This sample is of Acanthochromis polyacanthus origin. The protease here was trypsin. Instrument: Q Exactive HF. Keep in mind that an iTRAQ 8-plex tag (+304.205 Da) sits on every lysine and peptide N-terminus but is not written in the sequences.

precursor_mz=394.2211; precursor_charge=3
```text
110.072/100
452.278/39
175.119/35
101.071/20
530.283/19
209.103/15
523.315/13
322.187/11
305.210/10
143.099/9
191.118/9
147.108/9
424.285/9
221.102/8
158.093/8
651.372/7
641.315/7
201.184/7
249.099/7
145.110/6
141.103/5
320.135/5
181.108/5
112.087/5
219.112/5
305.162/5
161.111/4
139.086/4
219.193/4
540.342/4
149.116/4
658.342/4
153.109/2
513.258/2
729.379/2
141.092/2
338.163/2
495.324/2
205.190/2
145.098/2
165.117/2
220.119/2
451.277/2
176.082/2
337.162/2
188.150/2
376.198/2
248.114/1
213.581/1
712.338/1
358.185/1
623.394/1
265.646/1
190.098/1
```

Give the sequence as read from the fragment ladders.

With a charge of 3+, the precursor at m/z 394.2211 amounts to 1179.641 Da as a neutral molecule.

y series | from C-terminus | start H2O + H+ (19.018):
y1 175.119: +156.101 = R
y2 322.187: +147.068 = F
y4 530.283: +208.096 = a gap, perhaps A + H
y5 658.342: +128.059 = Q
y6 729.379: +71.037 = A
The last y ion falls 451.27 short of MH+, which corresponds to F with the terminal +304.21

b series, N-terminal end first, starting from the mass of a proton (1.007):
b1 452.278: +451.271 = F with the terminal +304.21
b2 523.315: +71.037 = A
b3 651.372: +128.057 = Q

Together the steps give FAQ(208.096 Da)FR, with each open stretch written as its mass.

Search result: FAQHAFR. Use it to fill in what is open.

HA accounts for the 208.096 gap (calc. 208.096).
Peptide mass: 1179.646 Da (calculated).

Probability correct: 99%
Marked peaks:
101.07 imm. Q
110.07 imm. H
112.09 imm. R-NH3
158.09 y1-NH3
175.12 y1
181.11 int. HA-CO
191.12 int. AF-CO
209.10 int. HA
219.11 int. AF
220.12 y5+++
265.65 y4++
305.16 y2-NH3
305.21 whole tag
322.19 y2
337.16 int. AQH
376.20 y3-NH3
424.29 a1
452.28 b1
495.32 a2
513.26 y4-NH3
523.32 b2
530.28 y4
641.32 y5-NH3
651.37 b3
658.34 y5
729.38 y6